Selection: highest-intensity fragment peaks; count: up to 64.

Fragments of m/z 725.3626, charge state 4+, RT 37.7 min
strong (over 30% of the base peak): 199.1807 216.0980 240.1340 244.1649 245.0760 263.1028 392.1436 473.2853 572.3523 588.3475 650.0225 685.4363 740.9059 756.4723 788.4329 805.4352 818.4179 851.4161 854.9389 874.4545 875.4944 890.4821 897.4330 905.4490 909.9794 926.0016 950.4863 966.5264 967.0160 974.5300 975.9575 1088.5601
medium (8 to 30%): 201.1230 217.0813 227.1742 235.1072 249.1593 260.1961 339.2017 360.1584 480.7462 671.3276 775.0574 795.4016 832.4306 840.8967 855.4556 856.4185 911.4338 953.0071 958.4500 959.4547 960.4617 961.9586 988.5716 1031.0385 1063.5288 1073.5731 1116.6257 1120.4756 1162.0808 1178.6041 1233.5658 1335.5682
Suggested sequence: LAFDEFDELAGDRAYADDKAIVGGIAR
Estimated confidence: high, 99%
PTMs: none
Share of listed intensity explained: 30%
Cleavages seen: 13 of 26
Neutral mass: 2897.421 Da
Stretches of unproven order: L1-A2, D4-E5, G11-D12, R13-K19, G23-R27
Marked peaks: 473.2853 is y5 | 572.3523 is y6 | 685.4363 is y7 | 756.4723 is y8 | 788.4329 is y15^2 | 874.4545 is y17^2 | 909.9794 is y18^2 | 966.5264 is y19^2 | 1031.0385 is y20^2 | 1088.5601 is y21^2 | 1162.0808 is y22^2 | 775.0574 is y22^3 | 856.4185 is y24^3 | 905.4490 is y25^3 | 1233.5658 is b23-NH3^2 | 392.1436 is internal-FDE

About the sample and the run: The proteins had been digested by trypsin. Acquired on Q Exactive HF with HCD.